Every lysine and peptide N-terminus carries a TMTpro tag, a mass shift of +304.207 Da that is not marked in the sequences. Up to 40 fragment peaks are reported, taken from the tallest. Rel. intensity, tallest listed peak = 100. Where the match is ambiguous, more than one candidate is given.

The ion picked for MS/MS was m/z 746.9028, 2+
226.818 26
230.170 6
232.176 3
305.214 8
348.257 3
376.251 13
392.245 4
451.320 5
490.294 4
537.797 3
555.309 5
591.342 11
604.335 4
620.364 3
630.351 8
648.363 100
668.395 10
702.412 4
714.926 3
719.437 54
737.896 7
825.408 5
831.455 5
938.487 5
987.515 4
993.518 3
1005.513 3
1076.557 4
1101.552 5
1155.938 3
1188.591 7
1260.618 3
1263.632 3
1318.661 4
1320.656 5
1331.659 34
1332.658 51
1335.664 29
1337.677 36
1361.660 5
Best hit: SYLYSSALER (0.90)
Monoisotopic mass: 1491.7894 Da
Error: +1.1 ppm
Matched intensity: 13%
Backbone bonds with an ion: 6 of 9
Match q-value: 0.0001
Protein: Putative sigma factor regulation protein (Bd3013, Q6MIY1)
Protein's organism: Bdellovibrio bacteriovorus
Fragment ions:
226.818 26 ?
230.170 6 ?
232.176 3 ?
305.214 8 cleaved tag
348.257 3 ?
376.251 13 ?
392.245 4 b1
451.320 5 ?
490.294 4 ?
537.797 3 ?
555.309 5 b2
591.342 11 ?
604.335 4 ?
620.364 3 ?
630.351 8 ?
648.363 100 ?
668.395 10 b3
702.412 4 ?
714.926 3 ?
719.437 54 ?
737.896 7 p-H2O++
825.408 5 y7
831.455 5 b4
938.487 5 y8
987.515 4 b6-H2O
993.518 3 ?
1005.513 3 b6
1076.557 4 b7
1101.552 5 y9
1155.938 3 ?
1188.591 7 ?
1260.618 3 ?
1263.632 3 ?
1318.661 4 ?
1320.656 5 ?
1331.659 34 ?
1332.658 51 ?
1335.664 29 ?
1337.677 36 ?
1361.660 5 ?

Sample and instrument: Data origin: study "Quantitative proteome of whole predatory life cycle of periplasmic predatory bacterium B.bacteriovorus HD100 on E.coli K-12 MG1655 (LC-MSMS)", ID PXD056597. Source organism: Bdellovibrio bacteriovorus HD100. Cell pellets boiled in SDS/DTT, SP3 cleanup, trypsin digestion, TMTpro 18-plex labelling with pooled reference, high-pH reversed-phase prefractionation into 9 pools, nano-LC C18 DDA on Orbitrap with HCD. Sample details: strain: HD100 and K-12 MG1655; material: cell pellet; genotype: wild type; medium: Ca/HEPES buffer. Proteins were cut into peptides with trypsin. Spectrometer: Orbitrap Fusion Lumos.